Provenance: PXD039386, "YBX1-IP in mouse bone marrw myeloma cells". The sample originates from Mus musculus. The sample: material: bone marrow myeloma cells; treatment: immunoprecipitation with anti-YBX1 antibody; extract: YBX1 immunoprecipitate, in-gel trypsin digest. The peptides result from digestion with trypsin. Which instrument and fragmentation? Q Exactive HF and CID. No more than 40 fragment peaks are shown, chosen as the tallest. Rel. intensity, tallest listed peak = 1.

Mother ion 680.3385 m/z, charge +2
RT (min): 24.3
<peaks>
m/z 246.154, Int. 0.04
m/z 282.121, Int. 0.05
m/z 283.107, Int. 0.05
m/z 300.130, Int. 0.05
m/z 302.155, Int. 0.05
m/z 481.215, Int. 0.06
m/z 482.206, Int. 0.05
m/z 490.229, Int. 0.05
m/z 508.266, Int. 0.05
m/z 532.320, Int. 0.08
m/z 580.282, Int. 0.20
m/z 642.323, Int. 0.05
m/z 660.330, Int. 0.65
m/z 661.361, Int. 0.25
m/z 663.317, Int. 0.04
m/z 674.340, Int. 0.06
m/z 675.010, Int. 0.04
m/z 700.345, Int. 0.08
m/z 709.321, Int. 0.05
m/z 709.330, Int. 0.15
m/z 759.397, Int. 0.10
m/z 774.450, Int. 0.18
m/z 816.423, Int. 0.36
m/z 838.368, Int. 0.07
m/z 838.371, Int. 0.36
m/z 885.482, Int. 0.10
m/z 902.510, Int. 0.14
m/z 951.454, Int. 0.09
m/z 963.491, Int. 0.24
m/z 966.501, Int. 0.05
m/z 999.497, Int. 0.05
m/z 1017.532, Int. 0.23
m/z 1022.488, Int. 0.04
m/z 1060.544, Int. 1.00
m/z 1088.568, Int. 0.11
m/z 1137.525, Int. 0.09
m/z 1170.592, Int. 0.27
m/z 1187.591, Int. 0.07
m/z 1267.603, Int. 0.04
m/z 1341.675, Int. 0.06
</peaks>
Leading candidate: GNQPFGVGLEDAR (firm, 99%)
Monoisotopic mass: 1358.6579 Da; Intensity explained: 53%; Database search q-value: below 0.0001; Protein: Thrombospondin-2 (Thbs2, Q03350); Species: Mus musculus; Stretches of unproven order: G1-Q3, G8-L9, A12-R13
What each peak is: {"246.15": "y2", "282.12": "b3-H2O", "283.11": "b3-NH3", "300.13": "b3", "490.23": "y4", "642.32": "y6-H2O", "660.33": "y6", "700.35": "b7", "759.40": "y7", "816.42": "y8", "963.49": "y9", "999.50": "b10", "1060.54": "y10", "1170.59": "y11-H2O"}